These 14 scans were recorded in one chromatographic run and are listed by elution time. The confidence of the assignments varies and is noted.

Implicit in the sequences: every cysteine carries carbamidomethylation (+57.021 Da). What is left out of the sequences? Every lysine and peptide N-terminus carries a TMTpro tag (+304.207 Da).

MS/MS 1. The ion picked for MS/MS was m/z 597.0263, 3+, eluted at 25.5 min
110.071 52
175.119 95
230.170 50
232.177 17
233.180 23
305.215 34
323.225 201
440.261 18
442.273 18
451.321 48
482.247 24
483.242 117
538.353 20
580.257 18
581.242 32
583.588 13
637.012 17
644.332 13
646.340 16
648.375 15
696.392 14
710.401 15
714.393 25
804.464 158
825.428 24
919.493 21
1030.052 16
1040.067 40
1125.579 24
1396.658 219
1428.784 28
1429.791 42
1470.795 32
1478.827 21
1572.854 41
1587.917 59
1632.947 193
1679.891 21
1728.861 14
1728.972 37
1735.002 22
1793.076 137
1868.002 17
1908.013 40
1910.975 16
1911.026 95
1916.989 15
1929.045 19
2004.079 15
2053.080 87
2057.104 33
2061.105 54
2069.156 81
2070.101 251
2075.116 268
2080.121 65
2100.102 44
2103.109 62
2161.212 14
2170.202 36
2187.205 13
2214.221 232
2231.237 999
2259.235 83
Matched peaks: none made
Call: unassigned
Precursor neutral mass: 1788.057 Da

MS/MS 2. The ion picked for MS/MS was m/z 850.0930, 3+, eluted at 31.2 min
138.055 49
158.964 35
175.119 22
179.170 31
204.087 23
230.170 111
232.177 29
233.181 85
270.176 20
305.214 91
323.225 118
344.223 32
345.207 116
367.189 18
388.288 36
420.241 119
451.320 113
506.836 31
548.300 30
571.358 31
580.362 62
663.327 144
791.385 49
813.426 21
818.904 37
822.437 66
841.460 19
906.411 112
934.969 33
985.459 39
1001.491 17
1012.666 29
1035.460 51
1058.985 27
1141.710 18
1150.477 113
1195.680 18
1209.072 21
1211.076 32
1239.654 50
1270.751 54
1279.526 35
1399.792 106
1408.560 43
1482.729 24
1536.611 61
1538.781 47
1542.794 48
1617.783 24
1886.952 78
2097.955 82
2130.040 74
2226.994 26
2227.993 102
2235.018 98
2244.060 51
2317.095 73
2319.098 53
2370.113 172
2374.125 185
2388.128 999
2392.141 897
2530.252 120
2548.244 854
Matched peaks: none made
Call: unidentified
Precursor neutral mass: 2547.257 Da

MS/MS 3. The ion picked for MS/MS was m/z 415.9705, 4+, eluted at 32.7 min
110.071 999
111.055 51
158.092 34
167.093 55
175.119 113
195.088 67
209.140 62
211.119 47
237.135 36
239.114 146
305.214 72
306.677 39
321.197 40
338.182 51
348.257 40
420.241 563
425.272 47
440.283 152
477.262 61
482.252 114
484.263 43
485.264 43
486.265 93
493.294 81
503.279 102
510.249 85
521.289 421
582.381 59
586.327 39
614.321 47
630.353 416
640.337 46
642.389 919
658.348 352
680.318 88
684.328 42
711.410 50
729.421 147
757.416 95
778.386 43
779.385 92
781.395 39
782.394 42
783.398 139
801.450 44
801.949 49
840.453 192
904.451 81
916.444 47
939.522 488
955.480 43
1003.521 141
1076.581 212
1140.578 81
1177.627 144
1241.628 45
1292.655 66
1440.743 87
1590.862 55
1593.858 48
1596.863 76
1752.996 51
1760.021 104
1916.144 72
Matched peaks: none made
Call: unidentified
Precursor neutral mass: 1659.853 Da

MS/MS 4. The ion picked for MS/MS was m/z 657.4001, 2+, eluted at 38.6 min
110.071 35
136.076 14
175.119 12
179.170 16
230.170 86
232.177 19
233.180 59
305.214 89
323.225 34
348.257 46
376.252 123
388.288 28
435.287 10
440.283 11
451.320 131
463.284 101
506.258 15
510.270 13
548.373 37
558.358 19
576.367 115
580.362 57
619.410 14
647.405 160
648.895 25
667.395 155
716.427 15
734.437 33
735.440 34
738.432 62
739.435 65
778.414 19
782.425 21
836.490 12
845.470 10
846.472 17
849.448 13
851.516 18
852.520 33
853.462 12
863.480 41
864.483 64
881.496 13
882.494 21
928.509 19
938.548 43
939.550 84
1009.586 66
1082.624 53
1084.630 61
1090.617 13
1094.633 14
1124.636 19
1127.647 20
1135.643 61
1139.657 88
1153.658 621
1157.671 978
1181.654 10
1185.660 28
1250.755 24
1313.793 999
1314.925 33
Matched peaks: 451.320 = y1 +K, 580.362 = y2 +E, 667.395 = y3 +S, 738.432 = y4 +A, 851.516 = y5 +L, 938.548 = y6 +S, 376.252 = b1 +A, 463.284 = b2 +S, 576.367 = b3 +L, 647.405 = b4 +A, 734.437 = b5 +S, 863.480 = b6 +E, 558.358 = b3-H2O, 716.427 = b5-H2O, 845.470 = b6-H2O, 348.257 = a1, 435.287 = a2, 548.373 = a3, 619.410 = a4, 1313.793 = prec, 305.214 = whole tag
Call: ASLASEK (low)
Precursor neutral mass: 1312.786 Da

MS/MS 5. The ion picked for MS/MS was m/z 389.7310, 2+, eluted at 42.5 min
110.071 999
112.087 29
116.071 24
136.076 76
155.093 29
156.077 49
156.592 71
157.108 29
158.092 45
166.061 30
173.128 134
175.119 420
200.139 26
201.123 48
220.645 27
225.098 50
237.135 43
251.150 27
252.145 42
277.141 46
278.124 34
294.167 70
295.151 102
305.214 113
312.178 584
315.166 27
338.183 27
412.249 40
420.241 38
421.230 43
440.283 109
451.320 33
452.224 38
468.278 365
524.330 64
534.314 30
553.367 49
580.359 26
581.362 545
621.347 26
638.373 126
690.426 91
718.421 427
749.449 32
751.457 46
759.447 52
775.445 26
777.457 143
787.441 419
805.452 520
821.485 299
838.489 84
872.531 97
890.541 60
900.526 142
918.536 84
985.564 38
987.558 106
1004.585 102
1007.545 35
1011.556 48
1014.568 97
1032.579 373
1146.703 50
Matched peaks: none made
Call: no confident match
Precursor neutral mass: 777.447 Da

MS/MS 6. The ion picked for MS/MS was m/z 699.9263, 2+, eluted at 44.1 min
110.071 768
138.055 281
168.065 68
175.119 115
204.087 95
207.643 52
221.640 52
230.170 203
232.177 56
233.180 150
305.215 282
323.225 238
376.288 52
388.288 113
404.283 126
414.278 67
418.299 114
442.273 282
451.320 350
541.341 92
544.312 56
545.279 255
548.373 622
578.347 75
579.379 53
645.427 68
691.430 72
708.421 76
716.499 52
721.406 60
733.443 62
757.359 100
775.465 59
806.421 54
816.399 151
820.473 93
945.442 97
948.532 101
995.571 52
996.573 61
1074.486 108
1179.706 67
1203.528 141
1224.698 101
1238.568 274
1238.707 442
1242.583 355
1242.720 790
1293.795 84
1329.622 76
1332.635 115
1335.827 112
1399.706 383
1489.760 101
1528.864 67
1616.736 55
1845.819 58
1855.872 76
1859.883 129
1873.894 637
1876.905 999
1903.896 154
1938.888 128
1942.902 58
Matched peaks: none made
Call: unassigned
Precursor neutral mass: 1397.838 Da

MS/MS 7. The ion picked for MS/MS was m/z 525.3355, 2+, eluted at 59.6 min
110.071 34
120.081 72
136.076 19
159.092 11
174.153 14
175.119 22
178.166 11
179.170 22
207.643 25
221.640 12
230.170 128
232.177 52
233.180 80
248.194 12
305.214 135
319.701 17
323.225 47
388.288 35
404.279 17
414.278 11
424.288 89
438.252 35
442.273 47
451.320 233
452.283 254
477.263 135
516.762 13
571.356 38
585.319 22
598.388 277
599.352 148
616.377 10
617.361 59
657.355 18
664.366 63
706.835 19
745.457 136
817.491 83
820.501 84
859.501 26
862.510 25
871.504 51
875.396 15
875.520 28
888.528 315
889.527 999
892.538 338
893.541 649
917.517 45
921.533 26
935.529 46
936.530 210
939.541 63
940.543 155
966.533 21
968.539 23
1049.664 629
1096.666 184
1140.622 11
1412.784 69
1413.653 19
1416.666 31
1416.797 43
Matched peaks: none made
Call: no peptide assigned
Precursor neutral mass: 1048.656 Da

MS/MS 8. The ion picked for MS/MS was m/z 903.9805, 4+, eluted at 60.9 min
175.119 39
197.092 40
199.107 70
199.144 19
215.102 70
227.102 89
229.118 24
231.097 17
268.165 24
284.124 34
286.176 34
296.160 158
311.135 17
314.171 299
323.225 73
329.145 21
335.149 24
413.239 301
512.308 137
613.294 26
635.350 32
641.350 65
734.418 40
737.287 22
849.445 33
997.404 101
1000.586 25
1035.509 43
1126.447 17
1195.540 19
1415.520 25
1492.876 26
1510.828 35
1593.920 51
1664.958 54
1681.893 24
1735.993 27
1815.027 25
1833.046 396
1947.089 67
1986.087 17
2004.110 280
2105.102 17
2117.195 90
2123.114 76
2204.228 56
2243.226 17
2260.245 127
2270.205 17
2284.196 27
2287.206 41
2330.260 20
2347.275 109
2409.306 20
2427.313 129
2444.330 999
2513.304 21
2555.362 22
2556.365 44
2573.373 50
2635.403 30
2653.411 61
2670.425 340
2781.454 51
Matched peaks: none made
Call: unidentified
Precursor neutral mass: 3611.893 Da
Part of the spectrum fits: GLCVDGECVCEEPYTGEDCR (3+, m/z 903.71): 175.119 = y1, 335.149 = y2, 635.350 = b3, 734.418 = b4, 737.287 = y6, 849.445 = b5, 997.404 = y8, 1035.509 = b7, 1126.447 = y9, 1195.540 = b8, 1415.520 = y11

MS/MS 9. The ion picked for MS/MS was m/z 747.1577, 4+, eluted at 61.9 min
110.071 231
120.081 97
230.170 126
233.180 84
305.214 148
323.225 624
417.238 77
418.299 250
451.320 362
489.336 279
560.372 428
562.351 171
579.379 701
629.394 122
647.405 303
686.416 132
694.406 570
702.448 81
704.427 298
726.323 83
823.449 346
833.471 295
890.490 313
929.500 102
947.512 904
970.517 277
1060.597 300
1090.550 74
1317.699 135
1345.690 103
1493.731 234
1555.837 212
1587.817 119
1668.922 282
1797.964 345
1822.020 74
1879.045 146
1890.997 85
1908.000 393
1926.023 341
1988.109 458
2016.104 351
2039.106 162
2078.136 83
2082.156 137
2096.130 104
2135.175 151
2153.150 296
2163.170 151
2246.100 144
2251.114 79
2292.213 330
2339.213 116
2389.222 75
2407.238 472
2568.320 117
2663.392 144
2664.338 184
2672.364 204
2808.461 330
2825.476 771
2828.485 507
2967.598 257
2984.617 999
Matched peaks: none made
Call: unknown
Precursor neutral mass: 2984.602 Da

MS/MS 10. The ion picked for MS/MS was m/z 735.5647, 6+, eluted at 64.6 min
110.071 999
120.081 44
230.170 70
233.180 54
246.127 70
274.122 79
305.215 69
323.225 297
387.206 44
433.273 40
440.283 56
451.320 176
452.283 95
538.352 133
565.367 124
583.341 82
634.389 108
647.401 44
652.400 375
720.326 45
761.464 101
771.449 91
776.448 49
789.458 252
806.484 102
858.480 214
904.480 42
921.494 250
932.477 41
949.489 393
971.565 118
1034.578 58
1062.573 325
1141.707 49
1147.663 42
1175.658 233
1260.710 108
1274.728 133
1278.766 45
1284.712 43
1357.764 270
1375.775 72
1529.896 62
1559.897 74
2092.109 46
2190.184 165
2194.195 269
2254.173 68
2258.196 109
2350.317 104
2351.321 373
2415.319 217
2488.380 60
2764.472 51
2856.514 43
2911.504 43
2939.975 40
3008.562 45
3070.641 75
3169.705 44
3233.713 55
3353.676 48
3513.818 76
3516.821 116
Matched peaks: none made
Call: not identified
Precursor neutral mass: 4407.345 Da

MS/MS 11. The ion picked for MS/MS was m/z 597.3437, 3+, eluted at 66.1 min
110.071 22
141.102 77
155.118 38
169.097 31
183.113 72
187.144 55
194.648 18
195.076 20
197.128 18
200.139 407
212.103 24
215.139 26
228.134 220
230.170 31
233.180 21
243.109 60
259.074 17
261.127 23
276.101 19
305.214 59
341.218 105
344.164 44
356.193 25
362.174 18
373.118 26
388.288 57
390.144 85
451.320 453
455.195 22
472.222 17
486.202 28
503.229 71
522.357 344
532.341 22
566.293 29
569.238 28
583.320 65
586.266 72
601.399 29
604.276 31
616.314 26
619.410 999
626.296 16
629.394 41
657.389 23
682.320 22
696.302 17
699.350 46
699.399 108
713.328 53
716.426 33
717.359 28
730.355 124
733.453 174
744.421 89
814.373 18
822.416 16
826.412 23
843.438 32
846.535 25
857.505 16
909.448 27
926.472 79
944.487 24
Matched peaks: none made
Call: unknown
Precursor neutral mass: 1789.009 Da

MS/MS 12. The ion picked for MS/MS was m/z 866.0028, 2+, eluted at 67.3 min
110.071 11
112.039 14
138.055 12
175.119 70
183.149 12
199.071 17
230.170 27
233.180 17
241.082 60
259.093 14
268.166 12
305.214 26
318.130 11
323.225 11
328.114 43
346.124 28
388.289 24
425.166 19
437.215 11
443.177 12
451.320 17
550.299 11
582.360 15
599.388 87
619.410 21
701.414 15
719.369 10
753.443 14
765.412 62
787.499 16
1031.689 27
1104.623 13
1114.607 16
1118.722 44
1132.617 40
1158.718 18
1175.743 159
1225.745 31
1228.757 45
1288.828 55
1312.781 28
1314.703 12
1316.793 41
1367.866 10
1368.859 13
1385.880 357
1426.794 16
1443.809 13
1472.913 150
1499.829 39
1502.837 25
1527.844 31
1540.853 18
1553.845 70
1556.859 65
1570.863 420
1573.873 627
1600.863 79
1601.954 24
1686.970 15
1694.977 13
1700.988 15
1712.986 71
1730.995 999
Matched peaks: none made
Call: no reliable match
Precursor neutral mass: 1729.991 Da

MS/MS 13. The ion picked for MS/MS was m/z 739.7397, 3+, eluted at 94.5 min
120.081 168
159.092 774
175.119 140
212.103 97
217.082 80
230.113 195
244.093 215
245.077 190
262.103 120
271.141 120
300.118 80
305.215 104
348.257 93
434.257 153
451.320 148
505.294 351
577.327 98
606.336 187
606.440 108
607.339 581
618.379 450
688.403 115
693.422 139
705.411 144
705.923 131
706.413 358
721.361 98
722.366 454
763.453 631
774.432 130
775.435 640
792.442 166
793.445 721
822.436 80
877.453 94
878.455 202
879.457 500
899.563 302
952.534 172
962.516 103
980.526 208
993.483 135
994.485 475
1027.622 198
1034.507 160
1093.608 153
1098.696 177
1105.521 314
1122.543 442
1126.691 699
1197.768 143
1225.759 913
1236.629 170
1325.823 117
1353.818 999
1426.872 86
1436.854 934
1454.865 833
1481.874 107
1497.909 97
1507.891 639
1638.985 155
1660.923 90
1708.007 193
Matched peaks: none made
Call: no peptide assigned
Precursor neutral mass: 2216.197 Da

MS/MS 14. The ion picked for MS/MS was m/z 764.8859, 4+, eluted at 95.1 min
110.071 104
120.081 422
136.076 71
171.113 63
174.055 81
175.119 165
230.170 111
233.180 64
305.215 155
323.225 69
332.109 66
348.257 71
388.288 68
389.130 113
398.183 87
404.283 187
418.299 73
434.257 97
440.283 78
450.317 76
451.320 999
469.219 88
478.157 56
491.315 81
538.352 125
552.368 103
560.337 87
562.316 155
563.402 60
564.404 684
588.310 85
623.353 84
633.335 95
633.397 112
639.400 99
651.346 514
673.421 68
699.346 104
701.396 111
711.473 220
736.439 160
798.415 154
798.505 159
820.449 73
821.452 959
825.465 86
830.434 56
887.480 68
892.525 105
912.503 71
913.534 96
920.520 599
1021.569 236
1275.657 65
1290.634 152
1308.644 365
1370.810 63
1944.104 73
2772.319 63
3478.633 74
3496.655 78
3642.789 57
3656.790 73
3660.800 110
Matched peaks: none made
Call: unknown
Precursor neutral mass: 3055.514 Da

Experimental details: Species sampled: Rattus norvegicus. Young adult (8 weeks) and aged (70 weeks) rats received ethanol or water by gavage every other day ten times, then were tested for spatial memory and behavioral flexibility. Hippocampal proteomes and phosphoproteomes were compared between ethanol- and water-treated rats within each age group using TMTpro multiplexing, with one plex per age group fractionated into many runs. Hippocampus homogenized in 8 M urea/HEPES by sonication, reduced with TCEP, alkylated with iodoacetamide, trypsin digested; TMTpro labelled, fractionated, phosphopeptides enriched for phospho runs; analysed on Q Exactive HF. Sample details: material: hippocampus; time: aged (70 weeks old at start); tmt mix: ethanol gavage and water gavage rats; fraction: 4. Peptides were generated by digestion with trypsin. Mass spectrometer used: Q Exactive HF.